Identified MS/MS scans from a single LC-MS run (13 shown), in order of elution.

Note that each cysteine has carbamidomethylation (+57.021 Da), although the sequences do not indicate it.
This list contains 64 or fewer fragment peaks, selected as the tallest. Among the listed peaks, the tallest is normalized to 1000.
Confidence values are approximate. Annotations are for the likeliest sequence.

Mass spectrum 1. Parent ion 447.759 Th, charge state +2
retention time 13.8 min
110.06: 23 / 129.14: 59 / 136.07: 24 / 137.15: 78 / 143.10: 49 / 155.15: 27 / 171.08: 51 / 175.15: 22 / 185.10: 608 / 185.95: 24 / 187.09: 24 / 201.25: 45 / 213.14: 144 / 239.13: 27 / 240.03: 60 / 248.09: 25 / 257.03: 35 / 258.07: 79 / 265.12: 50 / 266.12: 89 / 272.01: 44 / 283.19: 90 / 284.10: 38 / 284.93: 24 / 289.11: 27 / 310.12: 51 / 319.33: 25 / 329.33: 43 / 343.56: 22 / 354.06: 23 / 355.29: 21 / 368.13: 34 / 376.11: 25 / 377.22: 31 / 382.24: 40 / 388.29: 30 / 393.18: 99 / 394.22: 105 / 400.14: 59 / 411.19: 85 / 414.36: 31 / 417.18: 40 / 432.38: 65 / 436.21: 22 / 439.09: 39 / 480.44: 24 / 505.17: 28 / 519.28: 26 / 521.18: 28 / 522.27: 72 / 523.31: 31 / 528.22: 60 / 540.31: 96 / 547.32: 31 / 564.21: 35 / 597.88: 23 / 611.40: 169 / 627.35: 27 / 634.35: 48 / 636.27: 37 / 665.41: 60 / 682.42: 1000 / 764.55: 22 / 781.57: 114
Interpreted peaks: 155.15 = y1 +K[+8.0142] | 283.19 = y2 +Q | 411.19 = y3 +Q | 540.31 = y4 +E | 611.40 = y5 +A | 682.42 = y6 +A | 781.57 = y7 +V | 213.14 = b2 +LV | 355.29 = b4 +AA | 137.15 = y1-H2O | 393.18 = y3-H2O | 394.22 = y3-NH3 | 522.27 = y4-H2O | 185.10 = a2 | 266.12 = b3-H2O or y2-NH3
Candidate peptides: {"LVAAEQQK[+8.0142]": "99%"}
Intensity explained: 61%
Protein match: Mitochondrial import inner membrane translocase subunit Tim8 B (TIMM8B, Q9Y5J9)
Protein positions: 15-22
Protein's organism: Homo sapiens
Order not fixed by the main ion series: none

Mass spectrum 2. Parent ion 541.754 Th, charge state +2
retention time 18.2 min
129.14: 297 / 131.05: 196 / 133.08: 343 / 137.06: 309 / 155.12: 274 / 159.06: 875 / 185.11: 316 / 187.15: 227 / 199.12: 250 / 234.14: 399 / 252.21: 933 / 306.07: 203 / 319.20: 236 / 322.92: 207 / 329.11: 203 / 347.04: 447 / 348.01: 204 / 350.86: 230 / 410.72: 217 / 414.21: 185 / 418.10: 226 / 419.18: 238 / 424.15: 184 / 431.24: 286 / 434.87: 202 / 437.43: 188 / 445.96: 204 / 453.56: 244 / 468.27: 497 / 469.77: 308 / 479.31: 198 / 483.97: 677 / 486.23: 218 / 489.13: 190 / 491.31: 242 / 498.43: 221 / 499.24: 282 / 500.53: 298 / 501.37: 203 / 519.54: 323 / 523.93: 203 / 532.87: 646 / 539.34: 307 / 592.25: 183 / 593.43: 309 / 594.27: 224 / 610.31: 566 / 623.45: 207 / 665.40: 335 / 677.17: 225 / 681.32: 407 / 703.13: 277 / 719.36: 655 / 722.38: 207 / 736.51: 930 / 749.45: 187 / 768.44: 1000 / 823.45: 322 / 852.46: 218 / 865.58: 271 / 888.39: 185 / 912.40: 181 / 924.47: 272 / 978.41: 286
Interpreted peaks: 155.12 = y1 +K[+8.0142] | 252.21 = y2 +P | 665.40 = y6 | 736.51 = y7 +A | 865.58 = y8 +E | 347.04 = b3 +CGE | 418.10 = b4 +A | 489.13 = b5 +A | 137.06 = y1-H2O | 234.14 = y2-H2O | 329.11 = b3-H2O | 133.08 = a1 | 319.20 = a3 | 532.87 = p-H2O++
Candidate peptides: {"CGEAALNDPK[+8.0142]": "99%"}
Intensity explained: 28%
Protein match: Cullin-1 (CUL1, Q13616)
Protein positions: 355-364
Protein's organism: Homo sapiens
Order not fixed by the main ion series: C1-G2, L6-D8

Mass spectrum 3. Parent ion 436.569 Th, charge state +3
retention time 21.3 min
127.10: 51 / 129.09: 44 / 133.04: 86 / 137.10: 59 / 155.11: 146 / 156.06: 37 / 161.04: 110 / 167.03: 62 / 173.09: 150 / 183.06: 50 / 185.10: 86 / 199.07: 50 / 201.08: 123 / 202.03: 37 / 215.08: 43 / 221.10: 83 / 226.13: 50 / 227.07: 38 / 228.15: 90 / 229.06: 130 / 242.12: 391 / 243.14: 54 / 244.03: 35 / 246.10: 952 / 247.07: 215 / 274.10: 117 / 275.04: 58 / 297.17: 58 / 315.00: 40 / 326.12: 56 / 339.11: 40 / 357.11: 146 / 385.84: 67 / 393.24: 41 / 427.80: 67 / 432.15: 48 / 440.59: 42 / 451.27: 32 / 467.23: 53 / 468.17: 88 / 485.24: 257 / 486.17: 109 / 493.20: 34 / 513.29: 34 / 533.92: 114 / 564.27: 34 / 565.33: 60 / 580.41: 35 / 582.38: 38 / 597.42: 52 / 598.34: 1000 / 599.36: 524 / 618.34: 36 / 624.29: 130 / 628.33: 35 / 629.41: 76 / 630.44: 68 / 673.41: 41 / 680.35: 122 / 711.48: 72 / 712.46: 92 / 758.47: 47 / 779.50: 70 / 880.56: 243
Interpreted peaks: 155.11 = y1 +K[+8.0142] | 451.27 = y3 +CK[+8.0142] | 565.33 = y4 +N | 680.35 = y5 +D | 779.50 = y6 +V | 880.56 = y7 +T | 228.15 = b2 +IN | 628.33 = b6 | 297.17 = b3-H2O
Candidate peptides: {"INSITVDNCK[+8.0142]K[+8.0142]": "90%"}
Intensity explained: 11%
Protein match: Adenylyl cyclase-associated protein 1 (CAP1, Q01518)
Protein positions: 367-377
Protein's organism: Homo sapiens
Order not fixed by the main ion series: I1-N2, S3-I4, C9-K10

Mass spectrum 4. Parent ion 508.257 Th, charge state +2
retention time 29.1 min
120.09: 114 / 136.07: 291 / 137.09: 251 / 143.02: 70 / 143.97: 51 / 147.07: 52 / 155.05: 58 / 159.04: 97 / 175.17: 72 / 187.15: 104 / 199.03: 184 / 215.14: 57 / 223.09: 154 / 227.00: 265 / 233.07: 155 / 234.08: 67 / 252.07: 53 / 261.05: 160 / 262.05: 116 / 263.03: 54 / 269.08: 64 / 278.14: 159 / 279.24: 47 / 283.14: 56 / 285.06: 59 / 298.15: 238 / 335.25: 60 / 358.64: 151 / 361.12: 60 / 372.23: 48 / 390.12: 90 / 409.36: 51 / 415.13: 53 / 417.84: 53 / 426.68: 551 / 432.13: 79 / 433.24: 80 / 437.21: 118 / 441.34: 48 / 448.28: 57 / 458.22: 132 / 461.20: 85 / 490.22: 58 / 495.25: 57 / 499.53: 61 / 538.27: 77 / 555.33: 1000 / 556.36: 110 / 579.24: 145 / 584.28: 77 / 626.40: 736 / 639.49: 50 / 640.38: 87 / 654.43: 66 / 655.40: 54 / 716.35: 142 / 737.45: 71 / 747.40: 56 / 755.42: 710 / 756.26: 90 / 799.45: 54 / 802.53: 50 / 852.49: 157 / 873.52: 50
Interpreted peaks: 155.05 = y1 +K[+8.0142] | 269.08 = y2 +N | 432.13 = y3 +Y | 579.24 = y4 +F | 716.35 = y5 +H | 358.64 = y5++ | 187.15 = b2 +DA | 437.21 = b4 +IH | 584.28 = b5 +F | 747.40 = b6 +Y | 252.07 = y2-NH3 | 159.04 = a2 | 120.09 = F immonium | 136.07 = Y immonium
Candidate peptides: {"DAIHFYNK[+8.0142]": "90%"}
Intensity explained: 18%
Protein match: Stress-induced-phosphoprotein 1 (STIP1, P31948)
Protein positions: 318-325
Protein's organism: Homo sapiens
Order not fixed by the main ion series: D1-A2

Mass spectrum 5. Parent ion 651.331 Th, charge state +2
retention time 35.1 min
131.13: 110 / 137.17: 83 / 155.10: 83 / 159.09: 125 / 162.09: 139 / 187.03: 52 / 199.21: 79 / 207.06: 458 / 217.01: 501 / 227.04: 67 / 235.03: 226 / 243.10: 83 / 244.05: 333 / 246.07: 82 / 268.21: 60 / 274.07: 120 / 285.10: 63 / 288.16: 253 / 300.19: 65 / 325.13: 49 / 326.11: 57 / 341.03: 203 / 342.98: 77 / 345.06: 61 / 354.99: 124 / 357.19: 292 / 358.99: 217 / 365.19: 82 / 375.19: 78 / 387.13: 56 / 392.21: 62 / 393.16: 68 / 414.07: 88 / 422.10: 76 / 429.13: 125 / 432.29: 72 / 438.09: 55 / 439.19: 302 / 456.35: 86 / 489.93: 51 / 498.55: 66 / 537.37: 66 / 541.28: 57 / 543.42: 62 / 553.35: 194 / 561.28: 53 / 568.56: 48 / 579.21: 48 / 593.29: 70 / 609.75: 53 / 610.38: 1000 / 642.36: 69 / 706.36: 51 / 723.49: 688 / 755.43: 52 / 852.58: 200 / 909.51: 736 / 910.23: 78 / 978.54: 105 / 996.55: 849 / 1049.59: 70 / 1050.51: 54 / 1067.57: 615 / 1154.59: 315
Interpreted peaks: 155.10 = y1 +K[+8.0142] | 268.21 = y2 +I | 439.19 = y4 +GN | 553.35 = y5 +N | 610.38 = y6 +G | 723.49 = y7 +L | 852.58 = y8 +E | 909.51 = y9 +G | 996.55 = y10 +S | 1067.57 = y11 +A | 1154.59 = y12 +S | 235.03 = b2 +FS | 393.16 = b4 +AS | 579.21 = b6 +GE | 137.17 = y1-H2O | 593.29 = y6-NH3 | 706.36 = y7-NH3 | 978.54 = y10-H2O | 1049.59 = y11-H2O | 288.16 = b3-H2O | 375.19 = b4-H2O | 432.29 = b5-H2O | 561.28 = b6-H2O | 207.06 = a2 | 365.19 = a4 | 642.36 = p-H2O++
Candidate peptides: {"FSASGELGNGNIK[+8.0142]": "99%"}
Intensity explained: 63%
Protein match: Proliferating cell nuclear antigen (PCNA, P12004)
Protein positions: 169-181
Protein's organism: Homo sapiens
Order not fixed by the main ion series: G10-N11

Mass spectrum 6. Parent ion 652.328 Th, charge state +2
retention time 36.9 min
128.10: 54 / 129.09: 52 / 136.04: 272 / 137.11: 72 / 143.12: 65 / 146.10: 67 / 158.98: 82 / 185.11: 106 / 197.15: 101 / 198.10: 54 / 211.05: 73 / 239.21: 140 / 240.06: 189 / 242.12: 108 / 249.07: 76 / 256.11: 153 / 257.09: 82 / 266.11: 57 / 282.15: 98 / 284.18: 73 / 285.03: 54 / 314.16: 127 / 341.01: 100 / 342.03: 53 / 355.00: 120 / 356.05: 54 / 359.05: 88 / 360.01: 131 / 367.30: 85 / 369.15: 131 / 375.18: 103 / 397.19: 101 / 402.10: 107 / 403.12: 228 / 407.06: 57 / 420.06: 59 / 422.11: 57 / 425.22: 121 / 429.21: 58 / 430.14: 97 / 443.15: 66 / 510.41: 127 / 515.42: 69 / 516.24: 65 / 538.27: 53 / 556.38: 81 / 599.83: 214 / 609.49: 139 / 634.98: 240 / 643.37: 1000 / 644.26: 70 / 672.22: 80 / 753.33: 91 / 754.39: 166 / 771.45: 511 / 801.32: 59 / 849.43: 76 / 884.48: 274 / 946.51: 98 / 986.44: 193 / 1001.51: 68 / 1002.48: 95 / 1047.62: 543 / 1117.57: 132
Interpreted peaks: 185.11 = y1 +R[+10.0083] | 314.16 = y2 +E | 443.15 = y3 +E | 556.38 = y4 +I | 771.45 = y6 +QS | 884.48 = y7 +L | 1047.62 = y8 +Y | 420.06 = b3 +QQY | 425.22 = y3-H2O | 538.27 = y4-H2O | 754.39 = y6-NH3 | 239.21 = b2-H2O | 240.06 = b2-NH3 | 402.10 = b3-H2O | 403.12 = b3-NH3 | 136.04 = Y immonium
Candidate peptides: {"QQYLQSIEER[+10.0083]": "99%"}
Intensity explained: 36%
Protein match: Succinate dehydrogenase [ubiquinone] iron-sulfur subunit, mitochondrial (SDHB, P21912)
Protein positions: 168-177
Protein's organism: Homo sapiens
Order not fixed by the main ion series: Q5-S6

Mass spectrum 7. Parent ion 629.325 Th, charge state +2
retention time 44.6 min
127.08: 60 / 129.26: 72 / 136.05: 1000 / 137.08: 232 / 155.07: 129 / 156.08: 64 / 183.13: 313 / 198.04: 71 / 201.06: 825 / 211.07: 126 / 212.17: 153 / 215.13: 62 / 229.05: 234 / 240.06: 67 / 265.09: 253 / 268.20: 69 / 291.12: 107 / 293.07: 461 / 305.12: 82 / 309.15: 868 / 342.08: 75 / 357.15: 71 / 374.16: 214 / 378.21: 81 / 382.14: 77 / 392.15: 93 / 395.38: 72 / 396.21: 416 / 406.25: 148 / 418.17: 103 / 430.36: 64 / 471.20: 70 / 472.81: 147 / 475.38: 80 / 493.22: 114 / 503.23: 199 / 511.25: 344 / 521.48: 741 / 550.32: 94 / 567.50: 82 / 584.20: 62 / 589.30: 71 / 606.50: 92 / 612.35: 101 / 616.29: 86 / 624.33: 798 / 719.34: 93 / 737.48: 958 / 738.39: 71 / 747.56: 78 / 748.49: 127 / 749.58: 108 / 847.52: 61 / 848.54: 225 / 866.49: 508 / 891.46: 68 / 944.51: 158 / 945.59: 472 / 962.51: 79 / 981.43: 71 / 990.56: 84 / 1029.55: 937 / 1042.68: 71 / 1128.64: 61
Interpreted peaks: 155.07 = y1 +K[+8.0142] | 212.17 = y2 +G | 309.15 = y3 +P | 396.21 = y4 +S | 511.25 = y5 +D | 624.33 = y6 +L | 737.48 = y7 +L | 866.49 = y8 +E | 1029.55 = y9 +Y | 1128.64 = y10 +V | 229.05 = b2 +EV | 392.15 = b3 +Y | 747.56 = b6 +ELL | 291.12 = y3-H2O | 378.21 = y4-H2O | 848.54 = y8-H2O | 211.07 = b2-H2O | 374.16 = b3-H2O | 503.23 = b4-H2O | 616.29 = b5-H2O | 201.06 = a2 | 493.22 = a4 or y5-H2O | 719.34 = y7-H2O or a6 | 136.05 = Y immonium | 738.39 = y7 isotope
Candidate peptides: {"EVYELLDSPGK[+8.0142]": "99%"}
Intensity explained: 62%
Protein match: Bifunctional phosphoribosylaminoimidazole carboxylase/phosphoribosylaminoimidazole succinocarboxamide synthetase (PAICS, P22234)
Protein positions: 20-30
Protein's organism: Homo sapiens
Order not fixed by the main ion series: none

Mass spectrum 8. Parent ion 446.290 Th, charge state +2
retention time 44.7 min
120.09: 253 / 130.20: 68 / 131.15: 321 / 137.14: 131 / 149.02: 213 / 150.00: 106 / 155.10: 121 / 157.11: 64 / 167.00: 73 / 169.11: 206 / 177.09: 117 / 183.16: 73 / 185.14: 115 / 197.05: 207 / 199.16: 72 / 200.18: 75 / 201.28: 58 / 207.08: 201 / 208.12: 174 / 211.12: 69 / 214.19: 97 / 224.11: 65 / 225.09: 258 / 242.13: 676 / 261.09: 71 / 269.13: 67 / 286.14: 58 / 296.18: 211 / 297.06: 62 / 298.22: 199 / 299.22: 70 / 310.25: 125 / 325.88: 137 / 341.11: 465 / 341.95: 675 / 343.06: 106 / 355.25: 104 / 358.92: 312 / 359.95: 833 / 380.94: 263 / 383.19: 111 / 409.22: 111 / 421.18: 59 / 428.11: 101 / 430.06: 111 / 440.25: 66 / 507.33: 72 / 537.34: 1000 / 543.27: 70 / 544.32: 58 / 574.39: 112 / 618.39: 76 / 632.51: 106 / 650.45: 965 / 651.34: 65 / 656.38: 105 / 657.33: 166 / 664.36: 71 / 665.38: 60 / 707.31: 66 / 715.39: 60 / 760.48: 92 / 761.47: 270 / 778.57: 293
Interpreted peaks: 155.10 = y1 +K[+8.0142] | 341.11 = y3 +VS | 440.25 = y4 +V | 537.34 = y5 +P | 269.13 = y5++ | 650.45 = y6 +L | 325.88 = y6++ | 778.57 = y7 +Q | 355.25 = b3 +IQL | 137.14 = y1-H2O | 760.48 = y7-H2O | 761.47 = y7-NH3 | 214.19 = a2 | 225.09 = b2-NH3 or y2-NH3 | 242.13 = y2 or b2 | 651.34 = y6 isotope
Candidate peptides: {"IQLPVVSK[+8.0142]": "99%"}
Intensity explained: 41%
Protein match: Proliferation marker protein Ki-67 (MKI67, P46013)
Protein positions: 39-46
Protein's organism: Homo sapiens
Order not fixed by the main ion series: V6-S7

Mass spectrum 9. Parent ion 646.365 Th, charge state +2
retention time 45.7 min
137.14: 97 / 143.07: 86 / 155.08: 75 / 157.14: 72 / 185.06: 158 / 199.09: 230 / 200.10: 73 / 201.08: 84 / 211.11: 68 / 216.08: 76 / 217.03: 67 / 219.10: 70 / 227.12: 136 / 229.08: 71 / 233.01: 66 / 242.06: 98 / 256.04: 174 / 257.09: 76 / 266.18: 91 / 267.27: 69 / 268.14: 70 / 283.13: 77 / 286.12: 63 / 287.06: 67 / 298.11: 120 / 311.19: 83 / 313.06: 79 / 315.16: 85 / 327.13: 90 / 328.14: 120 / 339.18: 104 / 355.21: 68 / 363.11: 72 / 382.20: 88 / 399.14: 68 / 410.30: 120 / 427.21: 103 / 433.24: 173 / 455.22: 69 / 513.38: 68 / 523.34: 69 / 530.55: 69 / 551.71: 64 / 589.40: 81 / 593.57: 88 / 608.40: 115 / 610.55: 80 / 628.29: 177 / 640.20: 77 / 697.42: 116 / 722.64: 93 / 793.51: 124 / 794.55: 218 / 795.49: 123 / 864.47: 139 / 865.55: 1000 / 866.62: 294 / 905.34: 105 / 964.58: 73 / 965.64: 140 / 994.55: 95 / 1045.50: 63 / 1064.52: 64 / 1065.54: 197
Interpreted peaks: 185.06 = y1 +R[+10.0083] | 640.20 = y6 | 697.42 = y7 +G | 865.55 = y9 +PA | 433.24 = y9++ | 994.55 = y10 +E | 1065.54 = y11 +A | 227.12 = b2 +LL | 298.11 = b3 +A | 427.21 = b4 +E | 199.09 = a2 | 399.14 = a4 | 866.62 = y9 isotope
Candidate peptides: {"LLAEPAGGLVGER[+10.0083]": "99%"}
Intensity explained: 37%
Protein match: Inositol-tetrakisphosphate 1-kinase (ITPK1, Q13572)
Protein positions: 341-353
Protein's organism: Homo sapiens
Order not fixed by the main ion series: P5-A6, G8-E12

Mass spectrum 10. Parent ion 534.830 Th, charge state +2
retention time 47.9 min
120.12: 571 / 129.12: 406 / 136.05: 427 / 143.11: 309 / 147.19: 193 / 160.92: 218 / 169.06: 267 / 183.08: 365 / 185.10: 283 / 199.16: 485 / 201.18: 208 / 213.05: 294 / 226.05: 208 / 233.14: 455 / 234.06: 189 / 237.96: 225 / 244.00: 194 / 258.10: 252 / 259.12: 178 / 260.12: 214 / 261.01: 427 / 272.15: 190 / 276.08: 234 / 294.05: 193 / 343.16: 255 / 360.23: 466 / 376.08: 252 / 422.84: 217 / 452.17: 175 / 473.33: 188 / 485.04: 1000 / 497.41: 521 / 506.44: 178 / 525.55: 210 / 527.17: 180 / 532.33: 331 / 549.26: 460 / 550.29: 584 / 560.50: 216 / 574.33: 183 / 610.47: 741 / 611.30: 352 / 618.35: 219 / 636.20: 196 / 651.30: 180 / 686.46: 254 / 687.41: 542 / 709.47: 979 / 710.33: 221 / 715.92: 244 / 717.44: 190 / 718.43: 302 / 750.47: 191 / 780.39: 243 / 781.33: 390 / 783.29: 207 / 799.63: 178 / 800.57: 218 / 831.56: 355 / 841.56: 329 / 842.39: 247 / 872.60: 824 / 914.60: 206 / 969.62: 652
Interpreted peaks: 497.41 = y5 | 610.47 = y6 +I | 709.47 = y7 +V | 872.60 = y8 +Y | 969.62 = y9 +P | 360.23 = b3 +VPY | 914.60 = b9 | 136.05 = Y immonium | 611.30 = y6 isotope | 710.33 = y7 isotope
Candidate peptides: {"VPYVIISAAK[+8.0142]": "99%"}
Intensity explained: 26%
Protein match: DNA polymerase delta catalytic subunit (POLD1, P28340)
Protein positions: 922-931
Protein's organism: Homo sapiens
Order not fixed by the main ion series: I6-A9

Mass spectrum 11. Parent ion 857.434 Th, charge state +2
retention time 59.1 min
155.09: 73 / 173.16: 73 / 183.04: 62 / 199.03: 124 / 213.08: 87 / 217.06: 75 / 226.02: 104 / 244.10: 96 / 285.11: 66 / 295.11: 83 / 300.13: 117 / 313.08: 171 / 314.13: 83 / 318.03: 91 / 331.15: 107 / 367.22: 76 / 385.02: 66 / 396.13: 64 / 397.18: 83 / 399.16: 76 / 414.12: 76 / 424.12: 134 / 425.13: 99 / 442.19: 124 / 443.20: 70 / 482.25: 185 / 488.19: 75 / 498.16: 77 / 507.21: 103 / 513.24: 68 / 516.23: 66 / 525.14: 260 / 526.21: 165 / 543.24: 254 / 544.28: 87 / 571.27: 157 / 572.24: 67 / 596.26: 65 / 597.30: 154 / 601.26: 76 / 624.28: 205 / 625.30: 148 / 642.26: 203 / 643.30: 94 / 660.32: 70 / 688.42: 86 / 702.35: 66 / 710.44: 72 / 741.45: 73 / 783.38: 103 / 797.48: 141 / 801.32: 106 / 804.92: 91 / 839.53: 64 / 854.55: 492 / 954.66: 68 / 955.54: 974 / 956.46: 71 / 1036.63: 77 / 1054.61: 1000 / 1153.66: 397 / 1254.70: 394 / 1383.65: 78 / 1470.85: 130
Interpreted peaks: 155.09 = y1 +K[+8.0142] | 367.22 = y3 +LV | 482.25 = y4 +D | 597.30 = y5 +D | 710.44 = y6 +L | 797.48 = y7 +S | 854.55 = y8 +G | 955.54 = y9 +T | 1054.61 = y10 +V | 1153.66 = y11 +V | 1254.70 = y12 +T | 1383.65 = y13 +E | 1470.85 = y14 +S | 244.10 = b2 +EN | 331.15 = b3 +S | 660.32 = b6 +ETV | 1036.63 = y10-H2O | 226.02 = b2-H2O | 313.08 = b3-H2O | 442.19 = b4-H2O | 543.24 = b5-H2O | 642.26 = b6-H2O | 741.45 = b7-H2O | 956.46 = y9 isotope
Candidate peptides: {"ENSETVVTGSLDDLVK[+8.0142]": "99%"}
Intensity explained: 59%
Protein match: Superkiller complex protein 8 (SKIC8, Q9GZS3)
Protein positions: 30-45
Protein's organism: Homo sapiens
Order not fixed by the main ion series: E1-N2, L14-V15

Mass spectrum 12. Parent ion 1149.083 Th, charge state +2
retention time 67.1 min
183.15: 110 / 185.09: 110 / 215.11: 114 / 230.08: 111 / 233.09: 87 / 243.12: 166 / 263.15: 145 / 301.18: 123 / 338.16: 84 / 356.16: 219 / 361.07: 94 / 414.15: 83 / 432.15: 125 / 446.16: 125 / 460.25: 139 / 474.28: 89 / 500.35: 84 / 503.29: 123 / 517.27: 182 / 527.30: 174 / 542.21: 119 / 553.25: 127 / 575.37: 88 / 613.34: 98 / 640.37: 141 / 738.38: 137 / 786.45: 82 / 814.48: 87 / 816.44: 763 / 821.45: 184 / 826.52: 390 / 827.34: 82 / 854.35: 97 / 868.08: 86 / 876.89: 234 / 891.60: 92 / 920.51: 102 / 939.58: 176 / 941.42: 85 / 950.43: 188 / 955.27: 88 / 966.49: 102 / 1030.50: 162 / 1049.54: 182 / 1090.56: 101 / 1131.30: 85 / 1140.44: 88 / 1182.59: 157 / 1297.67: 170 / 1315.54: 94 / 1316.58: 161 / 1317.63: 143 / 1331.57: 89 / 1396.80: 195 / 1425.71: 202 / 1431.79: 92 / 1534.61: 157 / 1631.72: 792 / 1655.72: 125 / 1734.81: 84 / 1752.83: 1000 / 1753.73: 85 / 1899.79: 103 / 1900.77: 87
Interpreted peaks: 185.09 = y1 +R[+10.0083] | 414.15 = y3 +QT | 640.37 = y5 +LL | 826.52 = y7 +GE | 939.58 = y8 +I | 1182.59 = y10 +NE | 1297.67 = y11 +D | 1425.71 = y12 +Q | 1655.72 = y14 +TE | 1752.83 = y15 +P | 876.89 = y15++ | 1899.79 = y16 +F | 950.43 = y16++ | 1734.81 = y15-H2O | 868.08 = y15-H2O++ | 1090.56 = y20-H2O++ | 854.35 = b9-H2O | 517.27 = a6 | 527.30 = y4 or b6-H2O | 827.34 = y7 isotope | 1753.73 = y15 isotope | 1900.77 = y16 isotope
Candidate peptides: {"VGIGAFPTEQDNEIGELLQTR[+10.0083]": "99%"}
Intensity explained: 39%
Protein match: Adenylosuccinate synthetase isozyme 2 (ADSS2, P30520)
Protein positions: 304-324
Protein's organism: Homo sapiens
Order not fixed by the main ion series: V1-A5, T8-E9, N12-E13, G15-E16, Q19-T20

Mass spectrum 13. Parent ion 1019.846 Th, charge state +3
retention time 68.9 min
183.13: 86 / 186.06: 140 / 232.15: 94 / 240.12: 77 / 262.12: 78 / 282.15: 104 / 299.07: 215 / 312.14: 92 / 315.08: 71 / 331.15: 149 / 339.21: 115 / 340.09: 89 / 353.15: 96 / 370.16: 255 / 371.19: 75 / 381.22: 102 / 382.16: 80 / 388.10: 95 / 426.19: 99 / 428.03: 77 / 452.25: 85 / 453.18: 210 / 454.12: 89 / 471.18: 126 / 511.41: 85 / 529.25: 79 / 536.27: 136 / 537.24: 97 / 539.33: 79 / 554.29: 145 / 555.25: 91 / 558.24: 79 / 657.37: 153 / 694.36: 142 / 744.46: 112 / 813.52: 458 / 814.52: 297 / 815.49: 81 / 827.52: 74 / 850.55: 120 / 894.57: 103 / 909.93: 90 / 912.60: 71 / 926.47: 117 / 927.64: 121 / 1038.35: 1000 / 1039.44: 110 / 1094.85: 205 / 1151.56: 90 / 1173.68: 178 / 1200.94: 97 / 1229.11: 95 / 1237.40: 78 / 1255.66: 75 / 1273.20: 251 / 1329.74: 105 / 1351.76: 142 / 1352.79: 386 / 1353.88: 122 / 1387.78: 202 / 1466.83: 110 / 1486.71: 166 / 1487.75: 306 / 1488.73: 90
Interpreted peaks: 511.41 = y4 | 850.55 = y7 +LPE | 912.60 = y16++ | 1173.68 = y20++ | 1237.40 = y21++ +Q | 1273.20 = y22++ +A | 1038.35 = b20-H2O++ | 1329.74 = y23++ or b13-H2O | 1387.78 = y12 or b26++
Candidate peptides: {"LGGTALAQCFSQLGEHPPDLDLPENLVR[+10.0083]": "90%"}
Intensity explained: 23%
Protein match: Phosphoribosylformylglycinamidine synthase (PFAS, O15067)
Protein positions: 863-890
Protein's organism: Homo sapiens
Order not fixed by the main ion series: L1-L6, C9-Q12, L13-D21, L22-E24, N25-R28

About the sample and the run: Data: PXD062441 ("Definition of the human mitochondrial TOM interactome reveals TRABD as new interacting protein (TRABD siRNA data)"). Sample from Homo sapiens. Enzyme used for proteolysis: trypsin. The peptide ions were fragmented by HCD; the mass spectrometer was Orbitrap Ascend. Fragment m/z values are accurate only to about 0.5.